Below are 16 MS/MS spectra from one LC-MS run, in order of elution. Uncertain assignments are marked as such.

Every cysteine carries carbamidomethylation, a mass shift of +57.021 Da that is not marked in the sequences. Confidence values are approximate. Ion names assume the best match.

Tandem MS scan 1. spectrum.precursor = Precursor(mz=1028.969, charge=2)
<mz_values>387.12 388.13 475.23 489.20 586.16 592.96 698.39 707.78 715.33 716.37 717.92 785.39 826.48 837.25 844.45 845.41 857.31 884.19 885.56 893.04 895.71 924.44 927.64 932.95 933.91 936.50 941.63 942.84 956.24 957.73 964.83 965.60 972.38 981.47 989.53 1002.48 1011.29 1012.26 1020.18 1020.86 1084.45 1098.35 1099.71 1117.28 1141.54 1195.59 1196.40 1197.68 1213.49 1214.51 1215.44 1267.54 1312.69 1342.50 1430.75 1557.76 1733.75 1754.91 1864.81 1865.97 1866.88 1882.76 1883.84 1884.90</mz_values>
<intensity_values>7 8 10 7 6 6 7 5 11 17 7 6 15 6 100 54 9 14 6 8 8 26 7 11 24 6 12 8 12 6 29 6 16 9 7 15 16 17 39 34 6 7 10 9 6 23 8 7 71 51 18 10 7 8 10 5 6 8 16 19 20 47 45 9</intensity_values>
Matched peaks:
475.23  y4+
716.37  y7+ +P[Oxidation]GA
844.45  y9+ +GA
715.33  y15++
964.83  y21++
885.56  b10+
1098.35  b12+ +GR
1213.49  b13+ +D
1882.76  b21+
586.16  y6-NH3+
698.39  y7-H2O+
826.48  y9-H2O+
1267.54  y13-H2O+
924.44  b11-H2O+
1195.59  b13-H2O+
1864.81  b21-H2O+
857.31  a10+
1020.18  parent-H2O++
1020.86  parent-NH3++
845.41  y9+ iso1
1214.51  b13+ iso1
1865.97  b21-H2O+ iso1
1883.84  b21+ iso1
Possible peptides:
* EGSPGAEGSP[Oxidation]GRDGAP[Oxidation]GAKGDR [0.55]
* EGSP[Oxidation]GAEGSPGRDGAP[Oxidation]GAKGDR [0.10]
Same sequence; the site is what is uncertain.

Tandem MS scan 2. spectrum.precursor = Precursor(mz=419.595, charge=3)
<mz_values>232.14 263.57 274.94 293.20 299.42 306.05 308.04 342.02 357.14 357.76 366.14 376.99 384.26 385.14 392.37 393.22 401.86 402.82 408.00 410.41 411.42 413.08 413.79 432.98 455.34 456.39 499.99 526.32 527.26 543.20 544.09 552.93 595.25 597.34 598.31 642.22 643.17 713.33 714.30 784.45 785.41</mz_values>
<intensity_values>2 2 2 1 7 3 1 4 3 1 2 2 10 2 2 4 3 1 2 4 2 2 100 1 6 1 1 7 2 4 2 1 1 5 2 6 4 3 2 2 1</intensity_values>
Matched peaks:
384.26  y3+ +PK[Label:13C(6)]K[Label:13C(6)]
455.34  y4+ +A
526.32  y5+ +A
597.34  y6+ +A
299.42  y6++
393.22  b3+ +EEK[Label:13C(6)]
401.86  b8++
543.20  b5-H2O+
713.33  b7-H2O+
357.14  b7-H2O++
784.45  b8-H2O+
413.79  parent-H2O+++
385.14  y3+ iso1
456.39  y4+ iso1
527.26  y5+ iso1
598.31  y6+ iso1
Possible peptides:
* EEK[Label:13C(6)]PAVAAAPK[Label:13C(6)]K[Label:13C(6)] [0.99]
Modifications: a heavy SILAC label on K3, a heavy SILAC label on K11 and a heavy SILAC label on K12 | Elemental formula: C37[13C]18H95N15O17 | Theoretical neutral mass: 1255.7634 Da | Explained intensity: 75% | Residues the ladder does not order: E1-K3, P4-V6, P10-K12

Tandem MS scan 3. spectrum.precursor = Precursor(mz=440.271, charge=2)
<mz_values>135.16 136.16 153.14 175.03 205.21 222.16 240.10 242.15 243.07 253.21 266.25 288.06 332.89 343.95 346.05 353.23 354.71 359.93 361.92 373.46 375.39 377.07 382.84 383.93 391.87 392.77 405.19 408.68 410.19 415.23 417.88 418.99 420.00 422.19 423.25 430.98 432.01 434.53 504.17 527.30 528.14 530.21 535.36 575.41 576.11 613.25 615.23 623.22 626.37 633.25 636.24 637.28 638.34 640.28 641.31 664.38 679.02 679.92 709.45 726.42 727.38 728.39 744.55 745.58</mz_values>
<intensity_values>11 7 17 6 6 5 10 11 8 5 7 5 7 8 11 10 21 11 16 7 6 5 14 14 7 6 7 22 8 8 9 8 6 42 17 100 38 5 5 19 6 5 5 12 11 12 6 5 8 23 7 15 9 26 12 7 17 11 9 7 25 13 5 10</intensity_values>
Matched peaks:
153.14  y1+ +K[Label:13C(6)]
266.25  y2+ +L
353.23  y3+ +S
410.19  y4+ +G
745.58  y7+ +TSF
527.30  b5+
727.38  b7+ +SL
135.16  y1-H2O+
626.37  y6-H2O+
709.45  b7-H2O+
430.98  parent-H2O++
528.14  b5+ iso1
728.39  b7+ iso1
Possible peptides:
* K[Label:13C(6)]TSFGSLK[Label:13C(6)] [0.95]
Modifications: a heavy SILAC label on K1 and a heavy SILAC label on K8 | Elemental formula: C27[13C]12H66N10O12 | Theoretical neutral mass: 878.5264 Da | Explained intensity: 30% | Residues the ladder does not order: T2-F4

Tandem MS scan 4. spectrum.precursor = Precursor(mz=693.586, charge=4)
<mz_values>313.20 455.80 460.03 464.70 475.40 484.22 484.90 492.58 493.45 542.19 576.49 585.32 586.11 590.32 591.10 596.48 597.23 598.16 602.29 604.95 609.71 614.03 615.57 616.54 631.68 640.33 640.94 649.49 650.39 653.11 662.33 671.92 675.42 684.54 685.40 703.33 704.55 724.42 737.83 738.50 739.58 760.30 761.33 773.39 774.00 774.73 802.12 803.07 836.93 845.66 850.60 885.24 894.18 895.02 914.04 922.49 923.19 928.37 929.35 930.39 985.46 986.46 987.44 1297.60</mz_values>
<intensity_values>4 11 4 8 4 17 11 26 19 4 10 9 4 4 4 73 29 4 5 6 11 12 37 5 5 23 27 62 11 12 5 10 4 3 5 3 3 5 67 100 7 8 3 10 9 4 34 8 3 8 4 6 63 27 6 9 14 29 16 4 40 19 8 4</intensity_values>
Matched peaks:
724.42  y7+
653.11  y14++
737.83  y16++ +P[Oxidation]G
492.58  y16+++
773.39  y17++ +A
802.12  y18++ +G
845.66  y19++ +S
894.18  y20++ +P
596.48  y20+++
922.49  y21++ +G
615.57  y21+++
602.29  b6+
703.33  b7+ +T
760.30  b8+ +G
928.37  b10+ +PA
464.70  b10++
985.46  b11+ +G
614.03  b14++ +PSG
1297.60  b15+ +A
649.49  b15++
685.40  b7-H2O+
640.33  b15-H2O++
585.32  b13++ or b6-NH3+
761.33  b8+ iso1
929.35  b10+ iso1
986.46  b11+ iso1
Possible peptides:
* SGDRGETGPAGPSGAP[Oxidation]GPAGARGAP[Oxidation]GPQGPR [0.30]

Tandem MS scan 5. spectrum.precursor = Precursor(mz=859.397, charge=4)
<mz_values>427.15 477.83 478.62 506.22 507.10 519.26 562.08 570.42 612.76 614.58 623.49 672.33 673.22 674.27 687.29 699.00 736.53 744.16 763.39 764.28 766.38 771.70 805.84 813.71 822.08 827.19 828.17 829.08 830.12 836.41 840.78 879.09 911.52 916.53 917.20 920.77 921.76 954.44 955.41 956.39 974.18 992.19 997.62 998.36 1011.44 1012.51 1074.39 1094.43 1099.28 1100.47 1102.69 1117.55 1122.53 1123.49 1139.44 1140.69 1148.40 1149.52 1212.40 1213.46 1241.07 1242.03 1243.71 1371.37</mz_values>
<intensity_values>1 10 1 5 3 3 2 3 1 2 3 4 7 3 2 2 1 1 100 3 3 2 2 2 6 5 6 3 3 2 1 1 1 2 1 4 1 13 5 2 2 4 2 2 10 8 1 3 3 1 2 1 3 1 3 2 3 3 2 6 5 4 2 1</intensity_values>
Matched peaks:
519.26  y5+
954.44  y10+
477.83  y10++
1011.44  y11+ +G
506.22  y11++
1139.44  y12+ +Q
570.42  y12++
1241.07  b28++
1122.53  y12-NH3+
955.41  y10+ iso1
1012.51  y11+ iso1
1123.49  y12-NH3+ iso1
Possible peptides:
* GNSGEP[Oxidation]GAP[Oxidation]GNKGDTGAKGEPGATGVQGPP[Oxidation]GPAGEEGK [0.20]
* GNSGEP[Oxidation]GAPGNKGDTGAKGEP[Oxidation]GATGVQGPP[Oxidation]GPAGEEGK [0.05]
* GNSGEPGAP[Oxidation]GNKGDTGAKGEP[Oxidation]GATGVQGPP[Oxidation]GPAGEEGK [0.05]
Same sequence; the site is what is uncertain.

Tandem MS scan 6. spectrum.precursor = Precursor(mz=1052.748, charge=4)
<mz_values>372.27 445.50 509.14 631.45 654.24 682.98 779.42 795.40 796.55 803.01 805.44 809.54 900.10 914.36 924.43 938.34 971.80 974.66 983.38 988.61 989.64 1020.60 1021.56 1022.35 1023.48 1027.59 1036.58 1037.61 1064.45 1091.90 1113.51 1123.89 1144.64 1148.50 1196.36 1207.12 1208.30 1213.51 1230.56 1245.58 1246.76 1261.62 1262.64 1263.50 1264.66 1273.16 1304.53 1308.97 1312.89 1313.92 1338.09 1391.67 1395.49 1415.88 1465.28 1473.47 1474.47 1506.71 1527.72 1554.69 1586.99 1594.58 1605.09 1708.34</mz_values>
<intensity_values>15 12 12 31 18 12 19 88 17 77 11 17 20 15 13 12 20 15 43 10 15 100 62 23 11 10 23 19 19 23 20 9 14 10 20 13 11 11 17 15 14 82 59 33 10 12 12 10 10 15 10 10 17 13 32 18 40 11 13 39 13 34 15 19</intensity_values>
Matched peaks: none made
Possible peptides: unidentified

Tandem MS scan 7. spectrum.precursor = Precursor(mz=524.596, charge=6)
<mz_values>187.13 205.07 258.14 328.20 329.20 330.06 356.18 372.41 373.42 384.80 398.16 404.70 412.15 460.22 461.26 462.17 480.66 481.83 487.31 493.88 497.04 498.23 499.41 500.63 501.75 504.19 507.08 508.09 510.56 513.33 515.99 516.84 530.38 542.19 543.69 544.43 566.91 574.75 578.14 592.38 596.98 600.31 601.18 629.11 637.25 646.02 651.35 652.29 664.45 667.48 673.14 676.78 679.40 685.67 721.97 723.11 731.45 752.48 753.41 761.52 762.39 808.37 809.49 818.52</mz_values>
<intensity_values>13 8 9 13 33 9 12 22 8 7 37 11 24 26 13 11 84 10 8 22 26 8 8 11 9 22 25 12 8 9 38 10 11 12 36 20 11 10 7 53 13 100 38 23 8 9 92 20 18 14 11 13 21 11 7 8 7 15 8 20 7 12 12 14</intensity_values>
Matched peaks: none made
Possible peptides: unidentified

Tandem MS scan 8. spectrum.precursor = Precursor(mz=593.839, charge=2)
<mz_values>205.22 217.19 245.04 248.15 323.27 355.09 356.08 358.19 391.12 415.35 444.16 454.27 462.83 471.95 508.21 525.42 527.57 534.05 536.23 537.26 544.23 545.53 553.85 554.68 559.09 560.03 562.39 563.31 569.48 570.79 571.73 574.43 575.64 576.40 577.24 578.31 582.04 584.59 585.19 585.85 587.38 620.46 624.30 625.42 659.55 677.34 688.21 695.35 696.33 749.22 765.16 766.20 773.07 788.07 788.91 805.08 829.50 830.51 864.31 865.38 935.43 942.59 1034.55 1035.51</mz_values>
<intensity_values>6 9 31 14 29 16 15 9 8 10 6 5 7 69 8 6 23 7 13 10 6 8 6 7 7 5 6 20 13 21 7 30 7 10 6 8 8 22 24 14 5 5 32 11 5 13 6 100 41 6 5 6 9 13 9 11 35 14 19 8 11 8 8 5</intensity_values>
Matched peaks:
323.27  y3+ +AVK[Label:13C(6)]
537.26  y5+ +VD
624.30  y6+ +S
695.35  y7+ +A
829.50  y8+ +K[Label:13C(6)]
415.35  y8++
942.59  y9+ +L
471.95  y9++
536.23  y10++ +E
245.04  b2+ +DE
358.19  b3+ +L
563.31  b5+ +K[Label:13C(6)]A
864.31  b8+ +SVD
935.43  b9+ +A
1034.55  b10+ +V
677.34  y7-H2O+
217.19  a2+
625.42  y6+ iso1
696.33  y7+ iso1
830.51  y8+ iso1
865.38  b8+ iso1
1035.51  b10+ iso1
Possible peptides:
* DELK[Label:13C(6)]ASVDAVK[Label:13C(6)] [0.99]
Modifications: a heavy SILAC label on K4 and a heavy SILAC label on K11 | Elemental formula: C38[13C]12H87N13O19 | Theoretical neutral mass: 1185.6644 Da | Explained intensity: 55% | Residues the ladder does not order: V7-D8

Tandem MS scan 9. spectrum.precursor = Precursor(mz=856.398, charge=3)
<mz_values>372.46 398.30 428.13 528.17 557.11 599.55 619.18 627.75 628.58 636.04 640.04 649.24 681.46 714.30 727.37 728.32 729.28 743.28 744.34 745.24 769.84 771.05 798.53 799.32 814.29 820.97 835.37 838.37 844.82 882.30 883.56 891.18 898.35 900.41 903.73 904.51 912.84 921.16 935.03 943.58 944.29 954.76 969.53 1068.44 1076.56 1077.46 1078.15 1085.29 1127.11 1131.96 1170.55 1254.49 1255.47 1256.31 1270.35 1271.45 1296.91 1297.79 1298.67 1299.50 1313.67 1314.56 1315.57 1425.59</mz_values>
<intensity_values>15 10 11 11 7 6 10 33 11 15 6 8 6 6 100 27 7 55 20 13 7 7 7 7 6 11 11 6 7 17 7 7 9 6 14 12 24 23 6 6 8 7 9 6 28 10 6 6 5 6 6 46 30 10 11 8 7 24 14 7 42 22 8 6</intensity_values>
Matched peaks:
743.28  y7+
372.46  y7++
814.29  y8+ +A
1270.35  y13+
636.04  y13++
935.03  y19++
1076.56  y22++ +P[Oxidation]GL
1297.79  b14+
649.24  b14++
912.84  b20++
969.53  b21++ +P[Oxidation]
744.34  y7+ iso1
1271.45  y13+ iso1
1298.67  b14+ iso1
Possible peptides:
* GETGAP[Oxidation]GLKGENGLP[Oxidation]GDNGAP[Oxidation]GPM[Oxidation]GPR [0.20]
* GETGAP[Oxidation]GLKGENGLP[Oxidation]GDNGAP[Oxidation]GP[Oxidation]MGPR [0.10]
* GETGAP[Oxidation]GLKGENGLP[Oxidation]GDNGAP[Oxidation]GPMGP[Oxidation]R [0.10]
Same sequence; the site is what is uncertain.

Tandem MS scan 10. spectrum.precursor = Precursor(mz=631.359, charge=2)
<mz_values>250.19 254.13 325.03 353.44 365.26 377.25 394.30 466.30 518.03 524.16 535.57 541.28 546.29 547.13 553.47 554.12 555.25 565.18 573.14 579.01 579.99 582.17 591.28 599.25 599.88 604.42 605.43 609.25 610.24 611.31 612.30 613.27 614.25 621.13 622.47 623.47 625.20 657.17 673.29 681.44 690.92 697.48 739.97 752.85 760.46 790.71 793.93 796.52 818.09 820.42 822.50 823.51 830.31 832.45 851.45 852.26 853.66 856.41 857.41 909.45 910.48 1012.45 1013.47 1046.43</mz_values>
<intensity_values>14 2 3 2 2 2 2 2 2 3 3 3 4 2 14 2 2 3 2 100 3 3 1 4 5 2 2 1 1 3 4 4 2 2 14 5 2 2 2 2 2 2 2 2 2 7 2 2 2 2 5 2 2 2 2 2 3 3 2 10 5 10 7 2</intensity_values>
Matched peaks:
250.19  y2+ +PK[Label:13C(6)]
565.18  y5+ +VTD
822.50  y8+ +TVG
909.45  y9+ +S
553.47  y11++ +PV
541.28  b6+
697.48  b8+ +VG
1012.45  b11+ +VTD
604.42  y6-H2O+
605.43  y6-NH3+
823.51  y8+ iso1
910.48  y9+ iso1
1013.47  b11+ iso1
Possible peptides:
* VGPVSTVGVTDPK[Label:13C(6)] [0.99]
Modifications: a heavy SILAC label on K13 | Elemental formula: C49[13C]6H94N14O19 | Theoretical neutral mass: 1260.7021 Da | Explained intensity: 26% | Residues the ladder does not order: V1-G2, P3-V4, V7-G8, V9-D11, P12-K13

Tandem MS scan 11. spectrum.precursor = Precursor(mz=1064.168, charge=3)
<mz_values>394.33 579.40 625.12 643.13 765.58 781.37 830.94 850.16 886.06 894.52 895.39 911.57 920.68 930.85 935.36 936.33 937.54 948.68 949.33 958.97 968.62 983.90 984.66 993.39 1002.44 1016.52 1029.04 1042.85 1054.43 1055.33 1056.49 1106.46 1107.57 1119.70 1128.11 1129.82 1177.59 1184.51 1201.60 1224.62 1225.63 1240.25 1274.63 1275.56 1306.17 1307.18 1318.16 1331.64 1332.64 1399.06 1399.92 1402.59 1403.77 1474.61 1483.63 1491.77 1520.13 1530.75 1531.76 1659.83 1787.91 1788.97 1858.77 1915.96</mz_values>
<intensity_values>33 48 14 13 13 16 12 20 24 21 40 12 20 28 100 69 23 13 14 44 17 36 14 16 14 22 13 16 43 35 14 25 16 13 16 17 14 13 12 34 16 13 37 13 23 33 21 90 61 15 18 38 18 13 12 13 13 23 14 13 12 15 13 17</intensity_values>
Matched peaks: none made
Possible peptides: no confident match

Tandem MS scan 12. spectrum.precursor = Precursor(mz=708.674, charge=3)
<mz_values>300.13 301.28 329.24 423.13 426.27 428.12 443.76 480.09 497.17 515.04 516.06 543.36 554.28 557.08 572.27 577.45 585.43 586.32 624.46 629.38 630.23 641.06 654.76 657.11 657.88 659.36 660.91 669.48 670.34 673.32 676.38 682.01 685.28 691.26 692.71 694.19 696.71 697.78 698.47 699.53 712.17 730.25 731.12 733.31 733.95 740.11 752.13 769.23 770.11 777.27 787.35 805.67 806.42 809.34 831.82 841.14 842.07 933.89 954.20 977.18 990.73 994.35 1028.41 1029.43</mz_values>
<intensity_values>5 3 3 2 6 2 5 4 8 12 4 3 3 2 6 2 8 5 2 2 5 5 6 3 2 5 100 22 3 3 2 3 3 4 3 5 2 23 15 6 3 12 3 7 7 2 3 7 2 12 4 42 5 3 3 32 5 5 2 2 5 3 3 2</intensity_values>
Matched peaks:
585.43  y12++
669.48  y14++ +PA
697.78  y15++ +G
777.27  y17++ +SA
805.67  y18++ +G
841.14  y19++ +A
660.91  y22+++ +P[Oxidation]GE
515.04  b6+
572.27  b7+ +G
659.36  b8+ +S
730.25  b9+ +A
787.35  b10+ +G
497.17  b6-H2O+
516.06  b6+ iso1
731.12  b9+ iso1
Possible peptides:
* GSP[Oxidation]GEAGSAGPAGPP[Oxidation]GLRGSP[Oxidation]GSR [0.35]

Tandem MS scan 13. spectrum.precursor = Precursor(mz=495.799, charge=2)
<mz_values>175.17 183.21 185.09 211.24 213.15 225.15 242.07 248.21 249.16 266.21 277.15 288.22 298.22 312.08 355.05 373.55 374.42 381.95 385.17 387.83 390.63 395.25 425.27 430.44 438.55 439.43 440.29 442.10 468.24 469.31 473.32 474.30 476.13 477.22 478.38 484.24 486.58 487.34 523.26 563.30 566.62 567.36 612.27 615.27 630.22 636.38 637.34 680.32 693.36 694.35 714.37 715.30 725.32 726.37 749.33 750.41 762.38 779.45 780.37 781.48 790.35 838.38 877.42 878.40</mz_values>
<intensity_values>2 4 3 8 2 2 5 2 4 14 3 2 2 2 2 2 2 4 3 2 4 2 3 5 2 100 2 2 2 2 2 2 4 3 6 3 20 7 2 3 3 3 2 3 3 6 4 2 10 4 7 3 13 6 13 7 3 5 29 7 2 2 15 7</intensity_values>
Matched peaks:
266.21  y2+ +LK[Label:13C(6)]
395.25  y3+ +E
523.26  y4+ +Q
636.38  y5+ +L
693.36  y6+ +G
780.37  y7+ +S
877.42  y8+ +P
439.43  y8++
211.24  b2+ +IP
298.22  b3+ +S
468.24  b5+ +GL
725.32  b7+ +QE
838.38  b8+ +L
248.21  y2-H2O+
249.16  y2-NH3+
762.38  y7-H2O+
486.58  parent-H2O++
694.35  y6+ iso1
726.37  b7+ iso1
781.48  y7+ iso1
878.40  y8+ iso1
Possible peptides:
* IPSGLQELK[Label:13C(6)] [0.99]
Modifications: a heavy SILAC label on K9 | Elemental formula: C38[13C]6H77N11O14 | Theoretical neutral mass: 989.5853 Da | Explained intensity: 64% | Residues the ladder does not order: none

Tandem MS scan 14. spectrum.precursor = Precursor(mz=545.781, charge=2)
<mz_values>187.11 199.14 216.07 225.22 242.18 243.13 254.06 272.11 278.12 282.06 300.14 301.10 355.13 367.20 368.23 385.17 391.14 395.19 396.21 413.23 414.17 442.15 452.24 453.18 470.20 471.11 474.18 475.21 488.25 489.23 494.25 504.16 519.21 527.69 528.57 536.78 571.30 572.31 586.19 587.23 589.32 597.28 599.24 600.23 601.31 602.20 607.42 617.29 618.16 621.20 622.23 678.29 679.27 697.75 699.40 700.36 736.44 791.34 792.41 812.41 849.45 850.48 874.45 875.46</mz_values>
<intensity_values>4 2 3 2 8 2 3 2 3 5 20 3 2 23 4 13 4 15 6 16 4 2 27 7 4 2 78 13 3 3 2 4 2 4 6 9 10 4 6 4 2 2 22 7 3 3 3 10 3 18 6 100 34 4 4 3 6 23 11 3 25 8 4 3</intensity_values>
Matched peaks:
474.18  y4+
621.20  y5+ +F
678.29  y6+ +G
791.34  y7+ +I
187.11  b2+ +EG
300.14  b3+ +L
413.23  b4+ +I
470.20  b5+ +G
617.29  b6+ +F
282.06  b3-H2O+
395.19  b4-H2O+
452.24  b5-H2O+
599.24  b6-H2O+
272.11  a3+
385.17  a4+
589.32  a6+
536.78  parent-H2O++
414.17  b4+ iso1
453.18  b5-H2O+ iso1
475.21  y4+ iso1
600.23  b6-H2O+ iso1
618.16  b6+ iso1
622.23  y5+ iso1
679.27  y6+ iso1
792.41  y7+ iso1
Possible peptides:
* EGLIGFP[Oxidation]GER [0.70]

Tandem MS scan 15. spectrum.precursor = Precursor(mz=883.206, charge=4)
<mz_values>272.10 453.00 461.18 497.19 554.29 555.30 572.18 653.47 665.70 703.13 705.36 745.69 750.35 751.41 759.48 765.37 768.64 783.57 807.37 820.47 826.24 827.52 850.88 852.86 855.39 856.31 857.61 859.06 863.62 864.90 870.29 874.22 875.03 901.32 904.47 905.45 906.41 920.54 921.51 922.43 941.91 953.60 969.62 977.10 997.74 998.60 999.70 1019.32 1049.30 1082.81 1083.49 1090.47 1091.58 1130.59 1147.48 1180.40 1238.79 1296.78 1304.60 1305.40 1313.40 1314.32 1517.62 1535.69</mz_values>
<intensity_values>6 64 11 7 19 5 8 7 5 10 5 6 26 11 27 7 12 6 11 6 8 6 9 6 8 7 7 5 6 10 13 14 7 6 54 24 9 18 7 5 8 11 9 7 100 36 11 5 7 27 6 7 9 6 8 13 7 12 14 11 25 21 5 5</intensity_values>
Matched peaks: none made
Possible peptides: unknown

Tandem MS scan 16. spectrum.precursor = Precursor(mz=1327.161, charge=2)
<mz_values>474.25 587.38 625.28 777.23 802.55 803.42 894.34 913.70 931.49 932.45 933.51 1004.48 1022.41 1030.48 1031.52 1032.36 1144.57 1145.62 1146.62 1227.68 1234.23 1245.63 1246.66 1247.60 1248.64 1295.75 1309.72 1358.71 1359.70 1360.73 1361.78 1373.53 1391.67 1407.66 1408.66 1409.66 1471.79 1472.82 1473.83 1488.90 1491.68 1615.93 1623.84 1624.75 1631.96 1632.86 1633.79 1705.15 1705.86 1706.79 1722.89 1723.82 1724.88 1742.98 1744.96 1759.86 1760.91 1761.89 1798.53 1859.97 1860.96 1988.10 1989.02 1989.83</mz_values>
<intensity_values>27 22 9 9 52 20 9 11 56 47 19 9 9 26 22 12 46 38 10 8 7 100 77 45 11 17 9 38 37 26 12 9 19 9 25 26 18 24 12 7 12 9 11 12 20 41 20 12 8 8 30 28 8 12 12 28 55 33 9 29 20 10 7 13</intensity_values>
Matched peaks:
474.25  y4+
587.38  y5+ +L
802.55  y7+ +SQ
931.49  y8+ +E
1030.48  y9+ +V
1144.57  y10+ +N
1245.63  y11+ +T
1358.71  y12+ +I
1471.79  y13+ +L
1631.96  y14+ +C
1760.91  y15+ +Q[Deamidated]
1859.97  y16+ +V
1988.10  y17+ +Q
1022.41  b9+
1408.66  b12+ +CLI
1623.84  b14+ +TN
1722.89  b15+ +V
1227.68  y11-H2O+
777.23  b7-NH3+
1004.48  b9-H2O+
1391.67  b12-NH3+
1491.68  b13-H2O+
1705.86  b15-NH3+
803.42  y7+ iso1
1145.62  y10+ iso1
1246.66  y11+ iso1
1359.70  y12+ iso1
1409.66  b12+ iso1
1624.75  b14+ iso1
1706.79  b15-NH3+ iso1
1723.82  b15+ iso1
1761.89  y15+ iso1
1860.96  y16+ iso1
1989.02  y17+ iso1
Possible peptides:
* YSSQLSQVQ[Deamidated]CLITNVESQLGEIR [0.70]
* YSSQLSQ[Deamidated]VQCLITNVESQLGEIR [0.15]
* YSSQ[Deamidated]LSQVQCLITNVESQLGEIR [0.10]
Same sequence; the site is what is uncertain.

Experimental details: The sample was taken from Mus musculus. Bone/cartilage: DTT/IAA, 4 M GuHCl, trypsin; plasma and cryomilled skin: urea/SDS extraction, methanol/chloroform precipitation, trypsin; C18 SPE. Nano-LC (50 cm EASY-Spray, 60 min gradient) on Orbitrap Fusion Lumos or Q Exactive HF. Sample conditions: treatment: pulsed SILAC heavy lysine diet. Peptides were produced with trypsin as the protease. Fragmentation by CID. Fragment masses are of low resolution, good to about 0.5 m/z.